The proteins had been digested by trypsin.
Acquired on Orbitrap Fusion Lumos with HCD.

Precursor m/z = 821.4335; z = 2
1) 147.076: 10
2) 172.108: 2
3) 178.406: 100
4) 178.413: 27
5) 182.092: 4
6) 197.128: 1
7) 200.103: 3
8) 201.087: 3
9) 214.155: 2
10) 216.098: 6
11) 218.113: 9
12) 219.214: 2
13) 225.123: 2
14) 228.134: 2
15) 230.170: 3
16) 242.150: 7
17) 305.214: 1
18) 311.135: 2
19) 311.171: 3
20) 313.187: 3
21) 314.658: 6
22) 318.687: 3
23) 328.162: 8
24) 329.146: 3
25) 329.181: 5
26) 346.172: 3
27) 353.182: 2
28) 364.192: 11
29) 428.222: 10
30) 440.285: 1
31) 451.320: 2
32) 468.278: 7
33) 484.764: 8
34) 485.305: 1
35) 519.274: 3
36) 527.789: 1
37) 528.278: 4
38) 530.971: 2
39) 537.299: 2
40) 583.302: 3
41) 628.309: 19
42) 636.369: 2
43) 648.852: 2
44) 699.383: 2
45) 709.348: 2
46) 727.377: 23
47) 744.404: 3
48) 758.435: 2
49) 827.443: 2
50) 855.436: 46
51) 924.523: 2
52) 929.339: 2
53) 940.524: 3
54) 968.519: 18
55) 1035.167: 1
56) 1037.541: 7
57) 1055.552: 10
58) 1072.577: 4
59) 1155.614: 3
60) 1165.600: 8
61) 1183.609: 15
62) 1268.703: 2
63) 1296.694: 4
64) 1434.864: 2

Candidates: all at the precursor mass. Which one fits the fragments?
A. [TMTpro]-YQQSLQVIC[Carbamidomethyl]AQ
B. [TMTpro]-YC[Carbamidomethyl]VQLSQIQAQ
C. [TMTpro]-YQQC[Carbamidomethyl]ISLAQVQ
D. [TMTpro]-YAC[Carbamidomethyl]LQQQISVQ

[TMTpro]-YC[Carbamidomethyl]VQLSQIQAQ, labeled B. Tally of matched b and y ions: 4 for A, 11 for B, 3 for C and 2 for D.

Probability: 0.99
Interpreted peaks: 147.076 [y1], 200.103 [y2-H2O], 201.087 [y2-NH3], 214.155 [QL-CO internal], 216.098 [SQ internal], 218.113 [y2], 228.134 [VQ internal], 242.150 [QL internal], 305.214 [intact tag], 311.171 [QLS-H2O internal], 313.187 [IQA internal], 328.162 [y3-H2O], 329.146 [y3-NH3], 329.181 [QLS internal], 346.172 [y3], 440.285 [a1], 468.278 [b1], 628.309 [b2], 699.383 [a3], 727.377 [b3], 827.443 [a4], 855.436 [b4], 940.524 [a5], 968.519 [b5], 1037.541 [b6-H2O], 1055.552 [b6], 1155.614 [a7], 1165.600 [b7-H2O], 1183.609 [b7], 1268.703 [a8], 1296.694 [b8]